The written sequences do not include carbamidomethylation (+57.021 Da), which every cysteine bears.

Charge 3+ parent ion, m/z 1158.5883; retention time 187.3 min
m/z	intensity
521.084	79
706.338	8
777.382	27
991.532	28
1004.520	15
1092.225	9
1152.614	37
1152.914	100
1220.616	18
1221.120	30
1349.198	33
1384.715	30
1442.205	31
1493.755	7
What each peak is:
991.532	y19^2
1220.616	y23^2
1349.198	y26^2 +GTV
1384.715	y27^2 +A
1442.205	y28^2 +D
706.338	b6
777.382	b7 +A
1152.914	p-NH3^3
1221.120	y23^2 isotope
Matches: {"LSFDKDAGTVTLEDNGIGMSREDVIAHLGTIAK": 0.60}
Neutral mass: 3472.743 Da

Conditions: Sampled organism(s): Pseudomonas putida KT2440. Sample details: strain: PaW85 (KT2440 isogenic); material: whole cells; genotype: truA deletion; medium: M9 glucose + casamino acids; time: mid-log phase. Enzyme used for proteolysis: trypsin. Instrument = LTQ Orbitrap XL.